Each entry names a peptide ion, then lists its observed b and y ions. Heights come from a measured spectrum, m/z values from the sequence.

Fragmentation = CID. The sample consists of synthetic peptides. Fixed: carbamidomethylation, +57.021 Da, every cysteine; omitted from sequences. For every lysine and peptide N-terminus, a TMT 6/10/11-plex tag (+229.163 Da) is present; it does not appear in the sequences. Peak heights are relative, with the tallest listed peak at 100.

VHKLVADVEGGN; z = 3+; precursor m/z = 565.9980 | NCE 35
• 190.08 : 2 <y2>
• 247.10 : 6 <y3>
• 376.15 : 5 <y4>
• 412.28 : 3 <b3++>
• 468.82 : 6 <b4++>
• 475.21 : 6 <y5>
• 518.36 : 13 <b5++>
• 553.88 : 10 <b6++>
• 590.24 : 2 <y6>
• 611.39 : 45 <b7++>
• 661.28 : 63 <y7>
• 684.38 : 2 <y11++>
• 725.45 : 100 <b9++>
• 753.96 : 35 <b10++>
• 782.47 : 88 <b11++>

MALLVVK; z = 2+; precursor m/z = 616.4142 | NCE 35
• 361.21 : 32 <b1>
• 376.28 : 55 <y1>
• 432.25 : 61 <b2>
• 475.34 : 67 <y2>
• 545.33 : 99 <b3>
• 574.41 : 77 <y3>
• 658.42 : 69 <b4>
• 687.50 : 100 <y4>
• 757.48 : 60 <b5>
• 800.58 : 43 <y5>
• 856.55 : 29 <b6>
• 871.62 : 42 <y6>

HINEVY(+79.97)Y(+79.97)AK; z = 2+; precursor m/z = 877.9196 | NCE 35
• 367.23 : 63 <b1>
• 376.28 : 57 <y1>
• 447.31 : 18 <y2>
• 480.31 : 95 <b2>
• 533.25 : 3 <b6++>
• 594.36 : 67 <b3>
• 654.77 : 2 <b7++>
• 690.34 : 13 <y3>
• 723.40 : 69 <b4>
• 822.47 : 62 <b5>
• 933.37 : 48 <y4>
• 1032.44 : 43 <y5>
• 1065.50 : 18 <b6>
• 1161.48 : 7 <y6>
• 1275.53 : 100 <y7>
• 1308.53 : 24 <b7>
• 1379.56 : 42 <b8>
• 1388.61 : 44 <y8>

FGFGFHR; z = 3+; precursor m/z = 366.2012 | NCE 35
• 156.59 : 21 <y2++>
• 175.12 : 19 <y1>
• 230.13 : 34 <y3++>
• 258.64 : 72 <y4++>
• 312.18 : 79 <y2>
• 332.17 : 14 <y5++>
• 377.24 : 4 <b1>
• 434.26 : 100 <b2>
• 459.25 : 33 <y3>
• 461.74 : 7 <b6++>
• 516.27 : 58 <y4>
• 581.33 : 35 <b3>
• 638.35 : 49 <b4>
• 785.42 : 6 <b5>